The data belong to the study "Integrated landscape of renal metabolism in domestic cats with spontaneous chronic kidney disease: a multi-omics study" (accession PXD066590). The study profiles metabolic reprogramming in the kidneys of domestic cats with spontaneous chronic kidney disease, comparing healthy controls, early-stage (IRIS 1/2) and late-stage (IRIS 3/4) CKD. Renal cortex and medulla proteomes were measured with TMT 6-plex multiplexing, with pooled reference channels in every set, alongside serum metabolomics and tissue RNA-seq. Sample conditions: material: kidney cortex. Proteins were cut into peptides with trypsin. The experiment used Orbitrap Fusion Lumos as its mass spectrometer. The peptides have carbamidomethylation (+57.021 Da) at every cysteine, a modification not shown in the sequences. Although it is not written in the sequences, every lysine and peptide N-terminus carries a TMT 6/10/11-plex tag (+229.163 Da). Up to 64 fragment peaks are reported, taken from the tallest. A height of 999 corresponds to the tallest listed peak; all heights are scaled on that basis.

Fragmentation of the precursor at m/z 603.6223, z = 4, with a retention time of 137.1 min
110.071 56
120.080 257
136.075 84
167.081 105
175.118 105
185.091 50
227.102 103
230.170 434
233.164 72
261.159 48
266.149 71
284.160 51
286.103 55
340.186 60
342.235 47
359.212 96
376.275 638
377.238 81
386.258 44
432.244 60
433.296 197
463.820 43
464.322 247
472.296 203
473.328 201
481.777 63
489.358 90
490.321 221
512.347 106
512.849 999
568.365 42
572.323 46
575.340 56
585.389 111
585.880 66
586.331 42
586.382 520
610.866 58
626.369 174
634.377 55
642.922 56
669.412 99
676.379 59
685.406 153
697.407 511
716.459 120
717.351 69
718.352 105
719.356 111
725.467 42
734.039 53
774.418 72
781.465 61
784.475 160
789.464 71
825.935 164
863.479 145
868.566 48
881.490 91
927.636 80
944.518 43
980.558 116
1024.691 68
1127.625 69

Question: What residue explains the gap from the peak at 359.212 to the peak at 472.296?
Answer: Peak-to-peak difference 113.084; matches leucine or isoleucine (L/I), residue mass 113.084.

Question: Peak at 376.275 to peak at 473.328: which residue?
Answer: The two peaks differ by 97.053; this matches proline (P), residue mass 97.053.

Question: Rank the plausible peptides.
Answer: EIPGAPSVFIFPPKPK
Confidence: secure

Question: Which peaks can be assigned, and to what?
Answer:
y5 2+	512.85
y1	376.28
y6 2+	586.38
b5	697.41
cleaved tag	230.17
immonium F	120.08
y4 2+	464.32
b2	472.30
y2	473.33
b4	626.37
b7-H2O	863.48
y8 2+	716.46
b8	980.56
internal-PS-H2O	167.08
a5	669.41
b1	359.21
b7	881.49
y4	927.64
internal-FI-CO	233.16
internal-PSV-H2O	266.15
b9	1127.63
y5	1024.69
y7 2+	642.92
internal-PSV	284.16
internal-PS	185.09
internal-FI	261.16
y5 3+	342.24

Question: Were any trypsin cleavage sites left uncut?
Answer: No, none.

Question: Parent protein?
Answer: Ig-like domain-containing protein (A0ABI7Y1G8), residues 147 to 162; the same sequence is also encoded elsewhere (other genes: 2).

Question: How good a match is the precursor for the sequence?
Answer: The m/z should be 603.6222 in theory, so the error is +0.2 ppm.